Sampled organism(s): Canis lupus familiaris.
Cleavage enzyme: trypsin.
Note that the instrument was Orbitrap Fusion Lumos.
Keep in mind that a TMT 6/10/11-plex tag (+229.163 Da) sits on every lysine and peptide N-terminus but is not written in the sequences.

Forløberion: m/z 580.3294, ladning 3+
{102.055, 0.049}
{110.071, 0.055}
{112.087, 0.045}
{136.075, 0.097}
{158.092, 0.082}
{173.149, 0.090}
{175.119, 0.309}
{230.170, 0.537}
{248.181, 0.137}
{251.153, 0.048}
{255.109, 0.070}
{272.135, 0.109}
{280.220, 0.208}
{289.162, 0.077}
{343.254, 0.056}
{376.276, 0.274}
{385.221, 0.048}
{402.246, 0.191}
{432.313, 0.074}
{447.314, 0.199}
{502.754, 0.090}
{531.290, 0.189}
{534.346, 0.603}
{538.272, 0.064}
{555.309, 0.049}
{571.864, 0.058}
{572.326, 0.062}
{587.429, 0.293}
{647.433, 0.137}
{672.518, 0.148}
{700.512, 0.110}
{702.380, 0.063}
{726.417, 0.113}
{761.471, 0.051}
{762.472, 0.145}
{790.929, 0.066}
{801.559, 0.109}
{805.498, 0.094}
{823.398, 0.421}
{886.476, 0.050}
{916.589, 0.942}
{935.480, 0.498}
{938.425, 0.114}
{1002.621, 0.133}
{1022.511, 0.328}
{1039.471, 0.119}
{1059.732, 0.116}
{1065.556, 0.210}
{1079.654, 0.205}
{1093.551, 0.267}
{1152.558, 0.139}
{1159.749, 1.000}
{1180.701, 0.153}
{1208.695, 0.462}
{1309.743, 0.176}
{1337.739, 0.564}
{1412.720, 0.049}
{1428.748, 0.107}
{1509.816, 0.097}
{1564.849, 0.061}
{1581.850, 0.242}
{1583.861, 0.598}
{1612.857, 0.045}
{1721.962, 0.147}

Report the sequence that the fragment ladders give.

A precursor at m/z 580.3294 with charge 3+ means a neutral mass of 1737.966 Da.

For the y series, read from the C-terminus and start from water plus a proton (19.018):
y1 175.119: +156.101 = R
y2 289.162: +114.043 = N
y3 402.246: +113.084 = L/I
y4 531.290: +129.044 = E
y6 823.398: +292.108 = tentatively E + Y, order unknown
y7 938.425: +115.027 = D
y8 1039.471: +101.046 = T
y9 1152.558: +113.087 = L/I
How far from the last y ion to MH+? 586.42 = K(+229.16) with the terminal +229.16

b ions in order from the N-terminus, measured from a proton (1.007):
b1 587.429: +586.422 = K(+229.16) with the terminal +229.16
b2 700.512: +113.083 = L/I
b3 801.559: +101.047 = T
b4 916.589: +115.030 = D
b5 1079.654: +163.065 = Y
b6 1208.695: +129.041 = E
b7 1337.739: +129.044 = E
From the final b ion to the whole peptide (MH+ minus water): 383.22 = a gap of unknown composition

For the matched peptide, KITDYEELNR, the calculated mass is 1737.967 Da. These steps cannot tell L from I.

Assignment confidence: near certain
What each peak is: 102.06 (immonium E); 112.09 (immonium R-NH3); 136.08 (immonium Y); 158.09 (y1-NH3); 175.12 (y1); 230.17 (intact tag); 272.14 (y2-NH3); 289.16 (y2); 385.22 (y3-NH3); 402.25 (y3); 531.29 (y4); 587.43 (b1); 672.52 (a2); 700.51 (b2); 801.56 (b3); 823.40 (y6); 916.59 (b4); 938.43 (y7); 1039.47 (y8); 1079.65 (b5); 1152.56 (y9); 1180.70 (a6); 1208.70 (b6); 1309.74 (a7); 1337.74 (b7)